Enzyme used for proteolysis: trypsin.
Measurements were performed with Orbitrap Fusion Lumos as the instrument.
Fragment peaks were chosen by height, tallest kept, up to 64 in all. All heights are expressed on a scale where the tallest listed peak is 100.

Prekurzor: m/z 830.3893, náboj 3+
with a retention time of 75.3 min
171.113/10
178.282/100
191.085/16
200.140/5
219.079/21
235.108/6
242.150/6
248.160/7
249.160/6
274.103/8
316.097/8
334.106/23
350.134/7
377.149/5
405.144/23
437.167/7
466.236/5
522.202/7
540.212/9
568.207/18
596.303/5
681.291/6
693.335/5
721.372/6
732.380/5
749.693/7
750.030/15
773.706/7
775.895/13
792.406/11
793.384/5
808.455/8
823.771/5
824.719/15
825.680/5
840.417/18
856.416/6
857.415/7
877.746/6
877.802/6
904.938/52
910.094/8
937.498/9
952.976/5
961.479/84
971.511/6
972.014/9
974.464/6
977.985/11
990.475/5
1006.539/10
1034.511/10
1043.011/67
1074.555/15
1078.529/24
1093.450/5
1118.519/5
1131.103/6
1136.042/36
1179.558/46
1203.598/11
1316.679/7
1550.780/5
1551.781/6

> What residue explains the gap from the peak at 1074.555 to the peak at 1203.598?
The difference is 129.043, which corresponds to glutamate (E), residue mass 129.043.

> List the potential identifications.
MSDAYIEESFLEHELVNAYTK
Match confidence: 99%

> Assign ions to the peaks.
248.160 -> y(2) | 596.303 -> y(5) | 808.455 -> y(7) | 937.498 -> y(8) | 1074.555 -> y(9) | 1203.598 -> y(10) | 1316.679 -> y(11) | 732.380 -> y(12)++ | 1550.780 -> y(13) | 775.895 -> y(13)++ | 840.417 -> y(14)++ | 904.938 -> y(15)++ | 961.479 -> y(16)++ | 1043.011 -> y(17)++ | 1078.529 -> y(18)++ | 1136.042 -> y(19)++ | 1179.558 -> y(20)++ | 219.079 -> b(2) | 334.106 -> b(3) | 405.144 -> b(4) | 568.207 -> b(5) | 681.291 -> b(6) | 316.097 -> b(3)-H2O | 191.085 -> a(2) | 377.149 -> a(4) | 540.212 -> a(5) | 824.719 -> parent-NH3+++ | 235.108 -> internal AY | 274.103 -> internal SDA | 350.134 -> internal DAY | 437.167 -> internal SDAY | 1551.781 -> y(13) M+1